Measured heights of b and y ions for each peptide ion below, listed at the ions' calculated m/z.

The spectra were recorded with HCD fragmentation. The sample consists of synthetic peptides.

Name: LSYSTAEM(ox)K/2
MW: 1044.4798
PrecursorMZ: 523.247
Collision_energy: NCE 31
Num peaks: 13
147.113 16 y1
201.123 65 b2
294.148 20 y2
298.141 4 y5²⁺
423.189 31 y7²⁺
423.191 31 y3
451.219 9 b4
494.228 24 y4
595.276 50 y5
682.308 100 y6
752.346 6 b7
845.371 91 y7
932.403 69 y8

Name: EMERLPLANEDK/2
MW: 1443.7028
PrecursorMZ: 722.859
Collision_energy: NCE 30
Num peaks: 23
147.113 58 y1
261.090 4 b2
262.140 100 y2
391.182 22 y3
470.750 3 b8²⁺
505.225 38 y4
527.771 8 b9²⁺
528.296 24 y9²⁺
546.234 35 b4
576.262 39 y5
592.292 8 b10²⁺
592.817 9 y10²⁺
658.337 35 y11²⁺
659.318 48 b5
689.346 7 y6
756.371 3 b6
786.399 55 y7
869.455 54 b7
899.483 13 y8
940.492 69 b8
1054.535 47 b9
1183.578 72 b10
1298.604 77 b11

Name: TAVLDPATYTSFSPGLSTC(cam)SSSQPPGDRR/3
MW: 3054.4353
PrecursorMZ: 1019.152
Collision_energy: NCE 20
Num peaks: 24
173.092 21 b2
175.119 2 y1
272.160 43 b3
331.220 5 y2
349.191 4 y6²⁺
385.245 10 b4
500.271 27 b5
668.361 2 b7
769.409 4 b8
851.402 5 y16²⁺
894.918 7 y17²⁺
932.472 5 b9
968.453 5 y18²⁺
999.497 2 y9
1011.969 6 y19²⁺
1062.492 17 y20²⁺
1144.024 11 y21²⁺
1194.548 9 y22²⁺
1230.066 5 y23²⁺
1267.620 2 b12
1278.593 100 y24²⁺
1336.106 41 y25²⁺
1392.648 22 y26²⁺
1442.182 8 y27²⁺

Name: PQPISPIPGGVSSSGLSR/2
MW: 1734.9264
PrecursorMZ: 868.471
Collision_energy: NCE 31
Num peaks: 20
175.119 9 y1
226.119 100 b2
323.171 9 b3
436.255 16 b4
502.262 20 y11²⁺
523.287 12 b5
558.804 10 y12²⁺
606.321 4 y6
607.330 7 y13²⁺
650.846 10 y14²⁺
693.353 5 y7
733.424 4 b7
755.915 29 y16²⁺
906.464 6 y10
1003.517 90 y11
1116.601 35 y12
1213.654 63 y13
1300.686 39 y14
1413.770 4 y15
1510.822 41 y16

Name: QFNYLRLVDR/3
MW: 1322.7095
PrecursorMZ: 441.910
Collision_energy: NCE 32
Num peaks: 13
175.119 53 y1
195.111 1 y3²⁺
251.653 1 y4²⁺
276.134 1 b2
290.146 10 y2
329.703 23 y5²⁺
386.245 43 y6²⁺
389.214 14 y3
467.777 50 y7²⁺
502.298 21 y4
524.799 100 y8²⁺
575.306 4 b9²⁺
598.333 32 y9²⁺

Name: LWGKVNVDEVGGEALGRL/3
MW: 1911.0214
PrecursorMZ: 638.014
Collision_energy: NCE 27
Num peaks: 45
132.102 2 y1
229.658 1 y4²⁺
265.176 1 y5²⁺
288.203 2 y2
300.171 21 b2
329.698 1 y6²⁺
345.224 23 y3
357.192 1 b3
358.208 1 y7²⁺
386.719 1 y8²⁺
399.237 2 b7²⁺
436.253 5 y9²⁺
456.751 8 b8²⁺
458.309 19 y4
485.287 2 b4
500.775 1 y10²⁺
521.272 24 b9²⁺
529.346 31 y5
570.806 3 b10²⁺
584.355 3 b5
599.317 2 b11²⁺
627.828 1 b12²⁺
658.388 9 y6
692.349 2 b13²⁺
698.398 4 b6
714.378 2 y14²⁺
715.410 30 y7
727.867 1 b14²⁺
772.431 100 y8
778.426 1 y15²⁺
784.409 1 b15²⁺
797.467 5 b7
806.936 25 y16²⁺
871.500 13 y9
890.971 2 b17²⁺
899.976 8 y17²⁺
912.494 6 b8
1000.542 4 y10
1041.536 27 b9
1115.569 4 y11
1140.605 4 b10
1197.626 1 b11
1214.638 1 y12
1254.648 1 b12
1328.680 1 y13

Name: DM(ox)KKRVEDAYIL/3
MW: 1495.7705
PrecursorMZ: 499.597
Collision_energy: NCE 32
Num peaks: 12
132.102 42 y1
245.186 6 y2
263.070 3 b2
452.239 2 b7²⁺
509.753 5 b8²⁺
545.271 33 b9²⁺
626.803 100 b10²⁺
683.345 22 b11²⁺
903.472 1 b7
1018.499 2 b8
1089.536 6 b9
1252.599 9 b10

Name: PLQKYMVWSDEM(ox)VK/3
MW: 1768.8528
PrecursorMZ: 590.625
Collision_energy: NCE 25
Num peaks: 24
147.113 8 y1
211.144 20 b2
246.181 3 y2
339.203 12 b3
362.663 4 y6²⁺
381.204 11 b6²⁺
430.739 21 b7²⁺
455.702 30 y7²⁺
505.237 4 y8²⁺
522.259 17 y4
523.778 29 b8²⁺
567.294 13 b9²⁺
624.808 4 b10²⁺
630.361 5 b5
637.286 23 y5
716.336 9 y11²⁺
724.318 100 y6
761.401 25 b6
762.847 4 b12²⁺
780.365 45 y12²⁺
836.907 27 y13²⁺
860.470 46 b7
910.398 97 y7
1009.466 12 y8

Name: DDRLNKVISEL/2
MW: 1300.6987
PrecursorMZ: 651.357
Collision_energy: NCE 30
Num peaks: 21
132.102 14 y1
231.061 2 b2
261.145 22 y2
348.177 56 y3
371.696 10 b6²⁺
387.162 13 b3
421.230 57 b7²⁺
461.261 21 y4
477.772 59 b8²⁺
500.246 10 b4
521.288 21 b9²⁺
560.329 4 y5
585.809 54 b10²⁺
593.843 61 y10²⁺
614.289 39 b5
688.424 5 y6
742.384 64 b6
841.453 91 b7
954.537 100 b8
1041.569 13 b9
1170.611 6 b10

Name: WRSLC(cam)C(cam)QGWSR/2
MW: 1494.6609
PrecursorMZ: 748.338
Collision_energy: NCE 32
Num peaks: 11
175.119 84 y1
343.188 34 b2
505.252 19 y4
703.334 22 b5
793.341 18 y6
953.372 28 y7
1048.445 32 b8
1066.456 29 y8
1153.488 100 y9
1234.524 18 b9
1321.557 17 b10

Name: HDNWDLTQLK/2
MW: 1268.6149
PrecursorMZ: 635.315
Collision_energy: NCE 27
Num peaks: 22
147.113 34 y1
253.093 100 b2
260.197 39 y2
334.625 3 b5²⁺
367.136 17 b3
388.255 13 y3
391.167 3 b6²⁺
441.691 12 b7²⁺
489.303 20 y4
505.720 2 b8²⁺
553.215 13 b4
562.262 5 b9²⁺
602.387 39 y5
668.242 48 b5
717.414 23 y6
781.326 32 b6
882.374 16 b7
903.493 21 y7
1010.433 44 b8
1017.536 68 y8
1123.517 24 b9
1132.563 77 y9

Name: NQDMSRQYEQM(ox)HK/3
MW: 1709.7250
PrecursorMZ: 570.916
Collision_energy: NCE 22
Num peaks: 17
147.113 1 y1
243.109 23 b2
280.136 1 y4²⁺
358.136 5 b3
366.658 1 b6²⁺
430.688 2 b7²⁺
489.176 1 b4
512.219 1 b8²⁺
568.269 1 y8²⁺
576.741 1 b9²⁺
611.785 9 y9²⁺
677.306 15 y10²⁺
688.308 2 y5
734.819 100 y11²⁺
782.817 1 b12²⁺
798.848 6 y12²⁺
851.372 1 y6

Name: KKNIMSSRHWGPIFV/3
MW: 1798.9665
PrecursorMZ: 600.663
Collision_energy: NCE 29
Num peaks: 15
118.086 32 y1
129.102 100 b2²⁺
265.155 25 y2
371.240 3 b3
541.798 24 b9²⁺
634.838 7 b10²⁺
663.348 21 b11²⁺
702.397 22 b6
711.875 4 b12²⁺
715.374 4 y12²⁺
768.417 41 b13²⁺
772.396 6 y13²⁺
836.443 8 y14²⁺
841.951 12 b14²⁺
855.451 9 y7